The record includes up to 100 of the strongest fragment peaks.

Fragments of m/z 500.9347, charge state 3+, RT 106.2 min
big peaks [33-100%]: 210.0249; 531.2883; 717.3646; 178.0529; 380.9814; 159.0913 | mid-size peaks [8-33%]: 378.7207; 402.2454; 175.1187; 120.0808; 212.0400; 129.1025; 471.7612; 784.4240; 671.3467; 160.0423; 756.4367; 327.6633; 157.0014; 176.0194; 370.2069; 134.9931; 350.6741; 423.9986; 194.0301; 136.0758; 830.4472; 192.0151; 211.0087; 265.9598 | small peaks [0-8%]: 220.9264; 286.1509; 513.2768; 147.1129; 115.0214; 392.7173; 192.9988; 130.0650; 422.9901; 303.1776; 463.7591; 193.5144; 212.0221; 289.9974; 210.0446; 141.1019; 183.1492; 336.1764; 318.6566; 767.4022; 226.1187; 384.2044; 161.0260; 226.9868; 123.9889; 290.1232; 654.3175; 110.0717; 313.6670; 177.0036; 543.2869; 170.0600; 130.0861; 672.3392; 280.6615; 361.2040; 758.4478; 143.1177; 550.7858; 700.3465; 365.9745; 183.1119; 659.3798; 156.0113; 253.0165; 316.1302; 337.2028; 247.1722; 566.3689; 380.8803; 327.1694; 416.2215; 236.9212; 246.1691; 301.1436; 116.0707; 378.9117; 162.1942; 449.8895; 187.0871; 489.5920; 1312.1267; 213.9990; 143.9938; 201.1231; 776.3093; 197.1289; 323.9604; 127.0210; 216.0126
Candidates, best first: {"KREEQLWEVQR": "99%"}
Modified residues: none; Theoretical neutral mass: 1499.7845 Da; Mass error: -1.5 ppm; Cleavages seen: 7 of 10; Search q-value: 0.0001; Protein: RalA-binding protein 1 (Rlip, Q9VDG2); Residues: 417-427; Measured neutral mass: 1499.782 Da; Order not fixed by the main ion series: K1-E4
Interpreted peaks:
159.0913 Imm-W
175.1187 y1
286.1509 y2-NH3
303.1776 y2
327.1694 b5-H2O 2+
327.6633 b5-NH3 2+
336.1764 b5 2+
350.6741 y5-NH3 2+
384.2044 b6-NH3 2+
392.7173 b6 2+
402.2454 y3
513.2768 y4-H2O
531.2883 y4
543.2869 b4
654.3175 b5-NH3
671.3467 b5
700.3465 y5-NH3
717.3646 y5
756.4367 a6
767.4022 b6-NH3
784.4240 b6
830.4472 y6

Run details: Species: Drosophila melanogaster. Recorded for this sample: material: whole adult flies; extract: anti-GFP immunoprecipitate. Proteolysis: trypsin. These spectra were measured on Q Exactive.